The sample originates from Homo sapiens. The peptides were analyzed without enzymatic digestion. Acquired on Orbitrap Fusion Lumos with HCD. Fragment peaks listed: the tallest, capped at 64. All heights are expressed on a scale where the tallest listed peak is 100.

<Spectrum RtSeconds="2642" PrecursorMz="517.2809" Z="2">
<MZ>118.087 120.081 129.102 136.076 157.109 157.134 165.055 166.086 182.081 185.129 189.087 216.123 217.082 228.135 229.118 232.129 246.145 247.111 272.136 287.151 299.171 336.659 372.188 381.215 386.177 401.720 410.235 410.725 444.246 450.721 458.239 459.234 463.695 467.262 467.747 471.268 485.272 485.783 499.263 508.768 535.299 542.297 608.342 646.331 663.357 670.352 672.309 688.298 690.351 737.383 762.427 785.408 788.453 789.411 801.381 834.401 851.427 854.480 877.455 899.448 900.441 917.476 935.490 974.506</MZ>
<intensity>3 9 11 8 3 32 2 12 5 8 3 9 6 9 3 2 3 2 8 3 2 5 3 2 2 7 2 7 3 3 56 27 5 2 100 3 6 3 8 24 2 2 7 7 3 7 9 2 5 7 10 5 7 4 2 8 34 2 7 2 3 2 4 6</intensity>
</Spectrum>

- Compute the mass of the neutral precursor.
  1032.547 Da, calculated as (m/z − 1.00728) × 2.

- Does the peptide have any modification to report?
  Negative.

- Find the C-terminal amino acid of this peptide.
  Valine, symbol V.

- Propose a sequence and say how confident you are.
  - RDNIFRNV	0.99

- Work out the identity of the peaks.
  y1 118.087
Imm-F 120.081
y2 232.129
b2 272.136
b3 386.177
b6^2 401.720
a4 471.268
b4 499.263
precursor-NH3^2 508.768
y4 535.299
b5 646.331
y6 762.427
b6-NH3 785.408
y7 877.455
b7-NH3 899.448
Another precursor seems to contribute: VM[Oxidation]DSKIVQV (2+, m/z 517.78): y2 246.145, b2 247.111, b6 690.351, y7 788.453, b8 917.476, y8 935.490